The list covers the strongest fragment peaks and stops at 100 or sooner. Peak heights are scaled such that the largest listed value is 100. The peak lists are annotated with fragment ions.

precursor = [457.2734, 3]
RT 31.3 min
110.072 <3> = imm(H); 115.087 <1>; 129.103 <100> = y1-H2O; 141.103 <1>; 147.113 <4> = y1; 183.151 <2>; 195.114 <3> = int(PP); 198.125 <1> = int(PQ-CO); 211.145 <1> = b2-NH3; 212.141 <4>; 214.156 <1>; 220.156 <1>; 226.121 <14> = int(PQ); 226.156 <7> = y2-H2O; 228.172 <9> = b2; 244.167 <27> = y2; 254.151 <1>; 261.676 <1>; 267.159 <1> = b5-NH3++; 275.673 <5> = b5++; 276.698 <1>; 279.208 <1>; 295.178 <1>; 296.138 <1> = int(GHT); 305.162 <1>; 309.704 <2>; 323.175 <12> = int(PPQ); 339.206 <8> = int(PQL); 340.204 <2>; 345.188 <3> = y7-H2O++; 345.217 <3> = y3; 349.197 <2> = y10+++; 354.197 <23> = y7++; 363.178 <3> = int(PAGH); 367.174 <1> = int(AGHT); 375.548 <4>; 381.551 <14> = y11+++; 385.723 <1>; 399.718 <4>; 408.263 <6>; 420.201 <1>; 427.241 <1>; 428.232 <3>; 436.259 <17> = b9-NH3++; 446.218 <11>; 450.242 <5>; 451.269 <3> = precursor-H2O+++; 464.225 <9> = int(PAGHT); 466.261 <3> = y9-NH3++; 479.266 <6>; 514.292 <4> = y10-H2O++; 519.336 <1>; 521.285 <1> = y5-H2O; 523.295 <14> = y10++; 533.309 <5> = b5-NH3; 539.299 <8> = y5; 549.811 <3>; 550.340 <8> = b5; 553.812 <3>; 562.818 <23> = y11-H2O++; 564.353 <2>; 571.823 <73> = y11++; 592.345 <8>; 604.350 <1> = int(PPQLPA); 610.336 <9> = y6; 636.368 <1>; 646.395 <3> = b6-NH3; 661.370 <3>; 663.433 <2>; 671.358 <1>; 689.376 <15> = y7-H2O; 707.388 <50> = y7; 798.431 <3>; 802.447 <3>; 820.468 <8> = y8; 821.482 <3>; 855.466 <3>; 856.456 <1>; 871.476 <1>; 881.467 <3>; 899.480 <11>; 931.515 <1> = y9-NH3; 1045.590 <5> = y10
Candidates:
1) VKPPQLPAGHTPK: 99%
PTMs: none
Formula: C63H104N18O16
Mass error: +7.7 ppm
Source protein: Epoxide hydrolase 1 (EPHX1, P07099)
Species: Homo sapiens
Observed mass: 1368.798 Da
Residues whose order the peaks leave open: V1-K2, P4-Q5, G9-H10

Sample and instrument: The sample was sourced from Homo sapiens. Fragmentation | HCD.